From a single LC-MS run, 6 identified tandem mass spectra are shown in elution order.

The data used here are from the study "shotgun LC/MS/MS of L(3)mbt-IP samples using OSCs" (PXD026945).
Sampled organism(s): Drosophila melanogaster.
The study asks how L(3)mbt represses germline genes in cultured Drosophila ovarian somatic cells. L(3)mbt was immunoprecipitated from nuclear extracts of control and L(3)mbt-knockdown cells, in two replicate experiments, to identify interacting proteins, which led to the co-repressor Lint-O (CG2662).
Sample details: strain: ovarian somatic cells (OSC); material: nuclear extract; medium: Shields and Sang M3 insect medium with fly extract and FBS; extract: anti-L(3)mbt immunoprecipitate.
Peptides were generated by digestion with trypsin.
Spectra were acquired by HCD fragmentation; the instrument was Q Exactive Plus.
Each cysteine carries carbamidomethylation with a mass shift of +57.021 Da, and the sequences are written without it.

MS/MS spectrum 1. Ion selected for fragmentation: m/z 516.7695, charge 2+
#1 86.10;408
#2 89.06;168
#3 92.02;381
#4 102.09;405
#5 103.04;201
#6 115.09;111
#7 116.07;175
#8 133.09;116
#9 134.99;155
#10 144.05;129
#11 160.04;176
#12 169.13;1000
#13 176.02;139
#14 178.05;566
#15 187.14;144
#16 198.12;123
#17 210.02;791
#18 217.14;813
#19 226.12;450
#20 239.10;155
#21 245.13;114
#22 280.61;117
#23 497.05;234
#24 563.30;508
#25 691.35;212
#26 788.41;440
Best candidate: IMPQSVMAR
Assignment confidence: strong
Monoisotopic mass: 1031.5256 Da | Matched intensity: 30% | Backbone bonds with an ion: 3 of 8 | Protein: GM06687p (Lint-1, Q95S76) | Observed mass: 1031.524 Da
Assigned peaks:
217.14 → a(2)
563.30 → y(5)
788.41 → y(7)
86.10 → imm L/I
691.35 → y(6)
245.13 → b(2)

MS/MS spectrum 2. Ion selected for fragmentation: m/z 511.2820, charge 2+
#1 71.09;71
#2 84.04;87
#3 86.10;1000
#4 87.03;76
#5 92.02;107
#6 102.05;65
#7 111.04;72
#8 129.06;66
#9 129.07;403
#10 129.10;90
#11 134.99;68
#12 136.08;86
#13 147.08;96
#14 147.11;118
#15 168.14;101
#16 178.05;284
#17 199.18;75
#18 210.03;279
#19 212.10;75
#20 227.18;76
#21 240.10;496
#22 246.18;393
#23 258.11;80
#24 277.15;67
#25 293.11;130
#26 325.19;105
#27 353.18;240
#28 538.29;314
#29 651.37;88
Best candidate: EQIIYEVK
Assignment confidence: very strong
Monoisotopic mass: 1020.5492 Da | Matched intensity: 65% | Backbone bonds with an ion: 5 of 7 | Protein: Regulatory protein zeste (prod, Q7JNE1) | Observed mass: 1020.549 Da
Assigned peaks:
86.10 → imm L/I
240.10 → b(2)-18
246.18 → y(2)
538.29 → y(4)
353.18 → b(3)-18
293.11 → internal YE
147.11 → y(1)
129.10 → y(1)-18
651.37 → y(5)
84.04 → imm E-18
136.08 → imm Y
258.11 → b(2)
227.18 → internal II
199.18 → internal II-28
277.15 → internal IY
102.05 → a(1)

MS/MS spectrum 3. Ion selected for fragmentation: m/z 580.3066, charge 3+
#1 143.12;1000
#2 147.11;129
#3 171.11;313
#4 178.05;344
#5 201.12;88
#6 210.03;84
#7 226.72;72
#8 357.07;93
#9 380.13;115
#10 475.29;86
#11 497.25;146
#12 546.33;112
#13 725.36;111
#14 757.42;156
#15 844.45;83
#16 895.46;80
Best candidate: AVPRQDIDSPNAGATVK
Assignment confidence: strong
Monoisotopic mass: 1737.9010 Da | Matched intensity: 77% | Backbone bonds with an ion: 6 of 16 | Observed mass: 1737.898 Da
Assigned peaks:
143.12 → a(2)
171.11 → b(2)
757.42 → y(8)
497.25 → internal PRQD
147.11 → y(1)
546.33 → y(6)
725.36 → internal PRQDID
201.12 → y(4)-17(2+)
475.29 → y(5)
844.45 → y(9)
895.46 → b(8)

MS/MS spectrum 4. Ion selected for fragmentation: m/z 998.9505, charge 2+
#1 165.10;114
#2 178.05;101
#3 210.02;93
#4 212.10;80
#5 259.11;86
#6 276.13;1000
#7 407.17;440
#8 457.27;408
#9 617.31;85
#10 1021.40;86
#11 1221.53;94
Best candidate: FQMIQQTVCDECPNVK
Assignment confidence: strong
Monoisotopic mass: 1995.8853 Da | Matched intensity: 88% | Backbone bonds with an ion: 6 of 15 | Protein: DnaJ homolog shv (shv, Q9VPQ2) | Observed mass: 1995.886 Da
Assigned peaks:
276.13 → b(2)
407.17 → b(3)
457.27 → y(4)
1221.53 → y(10)
259.11 → b(2)-17
1021.40 → y(8)
617.31 → y(5)
212.10 → internal PN

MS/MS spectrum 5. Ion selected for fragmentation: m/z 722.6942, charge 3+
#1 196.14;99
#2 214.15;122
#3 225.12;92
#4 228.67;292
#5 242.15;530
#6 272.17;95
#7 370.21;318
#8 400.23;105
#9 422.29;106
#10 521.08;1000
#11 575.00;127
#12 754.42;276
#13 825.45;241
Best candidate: IQQILDDADEAEAPKEQPR
Assignment confidence: strong
Monoisotopic mass: 2165.0600 Da | Matched intensity: 45% | Backbone bonds with an ion: 5 of 18 | Protein: Insulator binding factor 1, isoform A (Ibf1, Q9VHG5) | Observed mass: 2165.061 Da
Assigned peaks:
242.15 → b(2)
370.21 → b(3)
754.42 → y(6)
214.15 → a(2)
400.23 → y(3)
272.17 → y(2)
225.12 → b(2)-17

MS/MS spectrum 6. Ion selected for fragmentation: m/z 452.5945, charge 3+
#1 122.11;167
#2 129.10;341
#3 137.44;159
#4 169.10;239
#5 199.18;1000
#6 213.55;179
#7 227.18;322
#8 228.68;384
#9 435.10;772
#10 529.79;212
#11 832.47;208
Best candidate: LLAPEEVFRGPK
Assignment confidence: strong
Monoisotopic mass: 1354.7609 Da | Matched intensity: 58% | Backbone bonds with an ion: 3 of 11 | Protein: U3 small nucleolar ribonucleoprotein protein MPP10 (Dmel\CG13097, Q9VLK1) | Observed mass: 1354.762 Da
Assigned peaks:
199.18 → a(2)
129.10 → y(1)-18
227.18 → b(2)
169.10 → internal AP
529.79 → y(9)(2+)
832.47 → y(7)